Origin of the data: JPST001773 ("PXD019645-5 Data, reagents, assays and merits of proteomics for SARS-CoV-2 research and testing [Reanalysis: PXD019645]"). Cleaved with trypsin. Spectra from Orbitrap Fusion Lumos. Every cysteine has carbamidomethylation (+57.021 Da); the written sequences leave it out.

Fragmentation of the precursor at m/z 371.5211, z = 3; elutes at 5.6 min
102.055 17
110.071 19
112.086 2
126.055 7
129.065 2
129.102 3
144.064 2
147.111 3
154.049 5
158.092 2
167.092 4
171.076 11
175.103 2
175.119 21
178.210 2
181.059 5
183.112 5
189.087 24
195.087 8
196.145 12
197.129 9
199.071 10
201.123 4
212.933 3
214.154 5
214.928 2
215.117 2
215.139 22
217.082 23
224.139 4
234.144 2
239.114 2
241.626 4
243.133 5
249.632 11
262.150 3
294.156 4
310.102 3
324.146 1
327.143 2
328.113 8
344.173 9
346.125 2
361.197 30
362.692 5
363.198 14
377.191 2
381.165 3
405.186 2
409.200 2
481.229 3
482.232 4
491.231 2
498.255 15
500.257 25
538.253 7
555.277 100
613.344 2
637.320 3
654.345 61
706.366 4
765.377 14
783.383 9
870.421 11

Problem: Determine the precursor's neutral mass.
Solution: Multiplying (m/z − 1.00728) by 3 gives a neutral mass of 1111.541 Da.

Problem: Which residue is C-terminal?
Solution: That is arginine (R).

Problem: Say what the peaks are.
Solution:
ion	m/z
y4	555.277
y5	654.345
y2	361.197
internal ES-CO	189.087
internal ES	217.082
a2	215.139
y1	175.119
H immonium	110.071
E immonium	102.055
y3	498.255
y6-H2O	765.377
y3^2	249.632
y7	870.421
internal ES-H2O	199.071
y2-NH3	344.173
y6	783.383
internal GH	195.087
internal ESE-H2O	328.113
y4-NH3	538.253
b2	243.133
internal VGH	294.156
internal GH-CO	167.092
y5-NH3	637.320
internal GHW	381.165
y3-NH3	481.229
y8-H2O^2	491.231
y1-NH3	158.092
internal ESE	346.125
R-NH3 immonium	112.086
internal HW	324.146

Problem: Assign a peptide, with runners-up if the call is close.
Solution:
* LESEVGHWR (prob. 99%)